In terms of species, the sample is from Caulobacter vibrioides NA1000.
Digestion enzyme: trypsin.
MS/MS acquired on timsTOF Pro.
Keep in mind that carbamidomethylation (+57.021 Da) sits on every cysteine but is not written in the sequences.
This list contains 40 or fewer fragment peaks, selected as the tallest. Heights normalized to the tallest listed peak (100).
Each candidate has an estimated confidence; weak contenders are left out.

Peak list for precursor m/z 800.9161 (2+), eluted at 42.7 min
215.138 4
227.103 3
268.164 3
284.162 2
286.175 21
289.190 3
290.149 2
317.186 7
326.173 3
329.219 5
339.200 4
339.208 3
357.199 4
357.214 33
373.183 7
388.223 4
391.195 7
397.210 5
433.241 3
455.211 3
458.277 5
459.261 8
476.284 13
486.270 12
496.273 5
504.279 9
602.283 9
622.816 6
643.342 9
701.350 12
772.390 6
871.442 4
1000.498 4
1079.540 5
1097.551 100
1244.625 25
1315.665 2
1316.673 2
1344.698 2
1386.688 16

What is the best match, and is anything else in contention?
TIAAFPEVEFVYSK (confidence 0.99)

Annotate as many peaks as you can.
b(2) (215.14); internal PE (227.10); b(3)-H2O (268.16); b(3) (286.18); internal AAF (290.15); internal PEV (326.17); a(4) (329.22); b(4)-H2O (339.20); b(4) (357.21); y(3) (397.21); internal PEVE (455.21); a(5) (476.28); b(5)-H2O (486.27); y(4) (496.27); b(5) (504.28); internal PEVEF (602.28); y(10)^2+ (622.82); y(5) (643.34); internal PEVEFV (701.35); y(6) (772.39); y(7) (871.44); y(8) (1000.50); y(9)-H2O (1079.54); y(9) (1097.55); y(10) (1244.63); y(11) (1315.67); y(11) M+1 (1316.67); y(12) (1386.69)

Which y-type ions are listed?
y3, y4, y5, y6, y7, y8, y9, y10, y11 and y12.

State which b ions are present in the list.
b2, b3, b4 and b5.